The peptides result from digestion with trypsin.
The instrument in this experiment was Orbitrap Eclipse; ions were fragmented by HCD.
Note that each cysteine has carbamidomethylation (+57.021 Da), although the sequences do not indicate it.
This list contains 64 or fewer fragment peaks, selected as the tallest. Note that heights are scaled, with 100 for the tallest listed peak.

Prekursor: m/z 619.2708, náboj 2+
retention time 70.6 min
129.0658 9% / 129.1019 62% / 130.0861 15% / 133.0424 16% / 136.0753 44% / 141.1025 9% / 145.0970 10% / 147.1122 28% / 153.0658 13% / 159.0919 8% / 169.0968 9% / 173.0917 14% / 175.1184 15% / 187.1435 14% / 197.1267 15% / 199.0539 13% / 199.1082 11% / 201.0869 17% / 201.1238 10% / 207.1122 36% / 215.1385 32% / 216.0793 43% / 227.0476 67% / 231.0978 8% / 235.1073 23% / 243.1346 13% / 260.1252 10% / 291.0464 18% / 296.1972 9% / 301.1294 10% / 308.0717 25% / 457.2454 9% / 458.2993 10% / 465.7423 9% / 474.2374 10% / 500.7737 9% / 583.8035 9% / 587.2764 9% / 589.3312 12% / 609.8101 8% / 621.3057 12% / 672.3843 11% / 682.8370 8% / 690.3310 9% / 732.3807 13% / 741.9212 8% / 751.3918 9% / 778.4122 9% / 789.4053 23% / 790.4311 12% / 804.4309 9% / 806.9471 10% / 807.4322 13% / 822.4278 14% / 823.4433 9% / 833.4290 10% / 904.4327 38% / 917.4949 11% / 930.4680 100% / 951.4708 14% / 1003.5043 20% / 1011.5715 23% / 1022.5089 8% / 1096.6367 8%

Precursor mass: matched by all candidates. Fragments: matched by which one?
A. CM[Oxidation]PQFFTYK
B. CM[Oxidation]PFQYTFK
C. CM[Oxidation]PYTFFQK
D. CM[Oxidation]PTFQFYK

Option D. A count of matched b and y ions gives 5 for A, 5 for B, 5 for C and 7 for D.

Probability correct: 0.99
Peak labels:
129.1019	y1-H2O
130.0861	y1-NH3
133.0424	a1
136.0753	imm Y
147.1122	y1
308.0717	b2
457.2454	y3
465.7423	y7++
474.2374	PTFQ internal
587.2764	p-CH4SO++
621.3057	PTFQF internal
732.3807	y5
833.4290	y6
930.4680	y7